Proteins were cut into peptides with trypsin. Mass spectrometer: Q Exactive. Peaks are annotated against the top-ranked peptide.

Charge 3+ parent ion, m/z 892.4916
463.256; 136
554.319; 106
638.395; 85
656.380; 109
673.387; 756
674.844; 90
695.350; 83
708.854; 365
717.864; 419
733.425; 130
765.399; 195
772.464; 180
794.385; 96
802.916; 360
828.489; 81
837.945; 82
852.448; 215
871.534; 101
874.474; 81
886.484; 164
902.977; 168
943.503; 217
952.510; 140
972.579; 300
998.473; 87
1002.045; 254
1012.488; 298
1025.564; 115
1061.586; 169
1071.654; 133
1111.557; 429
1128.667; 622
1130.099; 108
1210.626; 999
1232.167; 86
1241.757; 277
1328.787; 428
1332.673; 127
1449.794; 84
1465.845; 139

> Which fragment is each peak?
[(1210.626, "b12"), (673.387, "y6"), (1128.667, "y11"), (1111.557, "b11"), (1328.787, "y13"), (717.864, "b14 2+"), (708.854, "b14-H2O 2+"), (802.916, "b16 2+"), (972.579, "y9"), (1012.488, "b10"), (1241.757, "y12"), (1002.045, "b20 2+"), (943.503, "b19-H2O 2+"), (852.448, "b17 2+"), (765.399, "b15-H2O 2+"), (772.464, "y7"), (1061.586, "y21 2+"), (902.977, "b18 2+"), (886.484, "p-H2O 3+"), (952.510, "b19 2+"), (1465.845, "y14"), (463.256, "y4"), (1071.654, "y10"), (733.425, "y14 2+"), (656.380, "y13-NH3 2+"), (1130.099, "y22 2+"), (554.319, "b5"), (871.534, "y8"), (1232.167, "y24 2+")]

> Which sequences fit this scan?
IVGFHGQASDVVHSIGVTVVPITNTK
Estimated confidence: very high